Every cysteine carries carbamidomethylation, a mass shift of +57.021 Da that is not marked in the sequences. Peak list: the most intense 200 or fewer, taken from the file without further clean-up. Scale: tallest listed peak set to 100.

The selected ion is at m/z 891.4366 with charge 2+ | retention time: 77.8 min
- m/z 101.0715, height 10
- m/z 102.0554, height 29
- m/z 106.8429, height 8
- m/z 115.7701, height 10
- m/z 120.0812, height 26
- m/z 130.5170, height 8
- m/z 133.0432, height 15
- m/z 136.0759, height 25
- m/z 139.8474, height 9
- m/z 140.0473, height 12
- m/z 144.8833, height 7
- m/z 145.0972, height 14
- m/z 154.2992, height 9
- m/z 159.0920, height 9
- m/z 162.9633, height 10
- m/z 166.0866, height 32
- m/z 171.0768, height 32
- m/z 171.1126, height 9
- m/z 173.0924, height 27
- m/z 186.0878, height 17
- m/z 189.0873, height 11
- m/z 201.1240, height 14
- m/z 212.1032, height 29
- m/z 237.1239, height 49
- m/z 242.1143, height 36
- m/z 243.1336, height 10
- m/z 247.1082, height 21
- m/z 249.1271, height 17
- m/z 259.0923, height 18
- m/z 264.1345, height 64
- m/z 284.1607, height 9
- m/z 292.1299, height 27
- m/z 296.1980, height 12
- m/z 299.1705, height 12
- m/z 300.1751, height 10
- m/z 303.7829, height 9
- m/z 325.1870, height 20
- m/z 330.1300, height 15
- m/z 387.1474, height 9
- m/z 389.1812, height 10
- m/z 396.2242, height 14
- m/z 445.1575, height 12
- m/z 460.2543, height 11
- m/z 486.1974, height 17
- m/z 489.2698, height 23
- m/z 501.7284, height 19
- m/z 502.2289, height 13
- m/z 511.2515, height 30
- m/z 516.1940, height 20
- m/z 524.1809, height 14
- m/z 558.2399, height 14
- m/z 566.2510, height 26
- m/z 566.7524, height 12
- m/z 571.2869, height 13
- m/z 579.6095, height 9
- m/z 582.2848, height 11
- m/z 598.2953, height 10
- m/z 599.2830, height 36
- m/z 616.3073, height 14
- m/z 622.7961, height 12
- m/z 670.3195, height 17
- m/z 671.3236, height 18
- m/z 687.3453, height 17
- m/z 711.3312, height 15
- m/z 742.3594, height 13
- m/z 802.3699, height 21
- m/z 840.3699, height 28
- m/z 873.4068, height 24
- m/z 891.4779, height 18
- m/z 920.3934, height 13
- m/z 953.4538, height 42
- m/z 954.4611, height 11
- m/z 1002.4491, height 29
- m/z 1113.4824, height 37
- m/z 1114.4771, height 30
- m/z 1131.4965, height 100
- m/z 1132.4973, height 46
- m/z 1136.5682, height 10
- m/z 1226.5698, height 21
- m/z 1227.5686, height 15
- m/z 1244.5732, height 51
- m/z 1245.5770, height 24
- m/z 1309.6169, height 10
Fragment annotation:
mz,ion
166.0866,y1 +F
237.1239,y2 +A
292.1299,b2 +QY
389.1812,b3 +P
616.3073,b5 +NI
687.3453,b6 +A
802.3699,b7 +D
873.4068,b8 +A
1002.4491,b9 +E
1131.4965,b10 +E
1244.5732,b11 +L
486.1974,b4-NH3
598.2953,b5-H2O
599.2830,b5-NH3
670.3195,b6-NH3
1113.4824,b10-H2O
1226.5698,b11-H2O
101.0715,a1
264.1345,a2
145.0972,internal TA-CO
171.0768,internal ST-H2O
173.0924,internal TA
189.0873,internal ST
201.1240,internal LS
212.1032,internal PN
243.1336,internal EL
259.0923,internal EE
299.1705,internal NIA
325.1870,internal PNI
330.1300,internal AEE
387.1474,internal ADAE
396.2242,internal PNIA
445.1575,internal DAEE
511.2515,internal PNIAD
582.2848,internal PNIADA
102.0554,immonium E
120.0812,immonium F
136.0759,immonium Y
1114.4771,b10-H2O isotope
1132.4973,b10 isotope
1227.5686,b11-H2O isotope
1245.5770,b11 isotope
Ranking: {"QYPNIADAEELLSTAF": 0.99}
Formula: C80H120N18O28 | Monoisotopic mass: 1780.8519 Da | Error: +3.8 ppm | Explained intensity: 64% | Bond coverage: 11 of 15 | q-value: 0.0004 | Protein match: Uncharacterized protein LOC116306116 (LOC116306116, A0A6P8IXB5) | Position in protein: 528-543 | Measured neutral mass: 1780.859 Da | Specificity: one end was not made by the enzyme

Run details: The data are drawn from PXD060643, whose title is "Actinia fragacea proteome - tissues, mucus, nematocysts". Biological source: Actinia fragacea. Experimental condition: extract: SDT buffer protein extract, trypsin digest. Protein cleavage by trypsin. Spectra were recorded on Q Exactive HF using HCD fragmentation.